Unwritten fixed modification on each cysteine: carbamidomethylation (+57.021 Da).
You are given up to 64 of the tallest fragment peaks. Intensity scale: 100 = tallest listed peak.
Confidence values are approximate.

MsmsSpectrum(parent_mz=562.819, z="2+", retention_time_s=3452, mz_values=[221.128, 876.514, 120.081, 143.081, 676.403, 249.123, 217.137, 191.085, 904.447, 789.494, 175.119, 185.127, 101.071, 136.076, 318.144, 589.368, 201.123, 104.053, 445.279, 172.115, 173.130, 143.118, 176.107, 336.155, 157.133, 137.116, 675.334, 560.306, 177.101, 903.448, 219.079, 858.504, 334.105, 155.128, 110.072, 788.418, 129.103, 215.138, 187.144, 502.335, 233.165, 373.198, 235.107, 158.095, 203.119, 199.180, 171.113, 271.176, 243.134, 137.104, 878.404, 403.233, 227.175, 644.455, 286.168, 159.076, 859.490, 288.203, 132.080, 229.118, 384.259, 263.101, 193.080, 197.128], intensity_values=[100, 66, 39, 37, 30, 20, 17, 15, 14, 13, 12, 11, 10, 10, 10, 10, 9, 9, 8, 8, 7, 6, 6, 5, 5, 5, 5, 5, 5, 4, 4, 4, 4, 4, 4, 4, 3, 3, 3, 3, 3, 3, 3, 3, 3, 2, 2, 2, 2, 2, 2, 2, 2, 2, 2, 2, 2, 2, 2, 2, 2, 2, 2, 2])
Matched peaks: 120.081 -> immonium F | 173.130 -> SL-CO internal | 175.119 -> y1 | 187.144 -> TL-CO internal | 197.128 -> TL-H2O internal | 199.180 -> LL-CO internal | 201.123 -> SL internal | 215.138 -> TL internal | 221.128 -> a2 | 227.175 -> LL internal | 235.107 -> FS internal | 249.123 -> b2 | 271.176 -> y2-NH3 | 288.203 -> y2 | 318.144 -> b3-H2O | 336.155 -> b3 | 384.259 -> y3-NH3 | 502.335 -> y4 | 589.368 -> y5 | 676.403 -> y6 | 858.504 -> y8-H2O | 859.490 -> y8-NH3 | 876.514 -> y8
Candidates, best first:
* TFSLSSTLLR, 99%
Elemental formula: C50H85N13O16 | Theoretical neutral mass: 1123.6237 Da | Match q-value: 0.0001 | Protein match: Zinc finger protein 48 (ZNF48, Q96MX3) | Residues whose order the peaks leave open: T1-F2, T7-L8

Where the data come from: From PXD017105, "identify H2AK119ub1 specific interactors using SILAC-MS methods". Derived from Homo sapiens. Recorded for this sample: strain: HEK293T; material: nuclear extract pull-down; extract: mononucleosome pull-down, in-gel digest; bait: H2AK119ub1 mononucleosome and unmodified H2A mononucleosome mixed. The proteins underwent trypsin digestion. Fragmentation was carried out by HCD, with Q Exactive as the instrument.